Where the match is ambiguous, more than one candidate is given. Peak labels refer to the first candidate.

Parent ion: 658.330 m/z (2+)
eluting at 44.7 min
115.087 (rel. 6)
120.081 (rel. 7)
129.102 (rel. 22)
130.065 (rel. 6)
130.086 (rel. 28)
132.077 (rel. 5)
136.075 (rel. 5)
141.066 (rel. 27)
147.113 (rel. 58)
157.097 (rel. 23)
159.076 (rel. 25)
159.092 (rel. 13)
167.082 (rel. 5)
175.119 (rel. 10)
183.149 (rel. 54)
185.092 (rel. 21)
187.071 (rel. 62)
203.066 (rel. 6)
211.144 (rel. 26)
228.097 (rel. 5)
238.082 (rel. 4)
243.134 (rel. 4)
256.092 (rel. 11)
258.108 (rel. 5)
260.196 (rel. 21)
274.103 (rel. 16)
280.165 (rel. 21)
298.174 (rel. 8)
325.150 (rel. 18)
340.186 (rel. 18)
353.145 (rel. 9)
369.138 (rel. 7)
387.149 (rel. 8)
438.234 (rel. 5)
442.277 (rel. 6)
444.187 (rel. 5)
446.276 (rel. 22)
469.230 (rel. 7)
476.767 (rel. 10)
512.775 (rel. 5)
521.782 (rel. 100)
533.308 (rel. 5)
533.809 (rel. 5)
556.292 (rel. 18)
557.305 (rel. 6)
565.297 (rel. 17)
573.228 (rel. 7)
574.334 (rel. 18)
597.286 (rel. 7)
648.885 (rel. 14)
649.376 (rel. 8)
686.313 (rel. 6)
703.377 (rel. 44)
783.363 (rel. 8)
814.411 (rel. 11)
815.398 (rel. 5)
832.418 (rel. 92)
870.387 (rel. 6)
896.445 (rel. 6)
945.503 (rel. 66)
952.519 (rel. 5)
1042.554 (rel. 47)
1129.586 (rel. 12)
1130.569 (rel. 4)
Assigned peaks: y1 +K (147.11), y2 +L (260.20), y3 +W (446.28), y4 +Q (574.33), y5 +E (703.38), y6 +E (832.42), y7 +L (945.50), y8 +P (1042.55), y8^2+ (521.78), y9 +S (1129.59), y9^2+ (565.30), b2 +AD (187.07), b3 +S (274.10), b8 (870.39), y1-18 (129.10), y1-17 (130.09), y4-17 (557.31), y6-18 (814.41), y6-17 (815.40), y8-18^2+ (512.78), y9-18^2+ (556.29), b3-18 (256.09), b4-18 (353.15), a2 (159.08), SP-28 internal (157.10), SP-18 internal (167.08), PL-28 internal (183.15), SP internal (185.09), DS internal (203.07), PL internal (211.14), LE internal (243.13), EQ internal (258.11), SPL-18 internal (280.17), SPL internal (298.17), PLE internal (340.19), EEQ-18 internal (369.14), EEQ internal (387.15), EQW internal (444.19), PLEE internal (469.23), EEQW internal (573.23), PLEEQ internal (597.29), PLEEQW internal (783.36), immonium W (159.09)
Candidate peptides:
#1 ADSPLEEQWLK | 99%
Molecular formula: C59H90N14O20; Calculated monoisotopic mass: 1314.6456 Da; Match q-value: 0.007; From protein: DNA (cytosine-5)-methyltransferase 3-like (Dnmt3l, Q9CWR8); Location: 29-39; Measured neutral mass: 1314.645 Da; Residues the ladder does not order: A1-D2

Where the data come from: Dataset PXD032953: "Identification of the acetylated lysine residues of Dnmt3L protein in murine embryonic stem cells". Taxon: Mus musculus. FLAG-Dnmt3L immunoprecipitation from mouse ES cells; SDS-PAGE band near 50 kDa excised, reduced, alkylated, trypsin/LysC in-gel digest; nano-LC C18 200 min gradient; Q Exactive Plus DDA top 20, HCD. Proteolytic enzyme: trypsin.